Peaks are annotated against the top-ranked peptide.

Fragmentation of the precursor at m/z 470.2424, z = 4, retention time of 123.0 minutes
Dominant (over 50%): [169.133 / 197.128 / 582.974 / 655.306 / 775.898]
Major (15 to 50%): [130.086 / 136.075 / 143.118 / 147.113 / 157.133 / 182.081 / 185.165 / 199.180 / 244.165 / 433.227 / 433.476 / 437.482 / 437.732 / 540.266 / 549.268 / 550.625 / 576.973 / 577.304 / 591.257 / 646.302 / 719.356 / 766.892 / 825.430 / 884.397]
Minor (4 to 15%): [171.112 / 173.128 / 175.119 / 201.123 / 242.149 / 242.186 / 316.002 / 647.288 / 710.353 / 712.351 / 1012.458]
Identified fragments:
y1 +K: 147.113
y9²⁺: 549.268
y11²⁺ +PD: 655.306
y12²⁺ +K: 719.356
y13²⁺ +I: 775.898
y14²⁺ +V: 825.430
y14³⁺: 550.625
y15³⁺ +P: 582.974
y15⁴⁺: 437.482
y1-NH3: 130.086
y9-H2O²⁺: 540.266
y11-H2O²⁺: 646.302
y12-H2O²⁺: 710.353
y13-H2O²⁺: 766.892
internal-PV-CO: 169.133
internal-LS-CO: 173.128
internal-PV: 197.128
internal-LS: 201.123
internal-IK: 242.186
y15⁴⁺ 13C: 437.732
First choice: MPVIKPDIANWELSVK + a calcium ion in place of two protons (+37.947 Da) (site open)
Assignment confidence: uncertain
Alternative assignments: none close
Precursor neutral mass: 1876.940 Da

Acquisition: The study covers Homo sapiens and Mus musculus. The proteins were cleaved with trypsin. The instrument in this experiment was Q Exactive.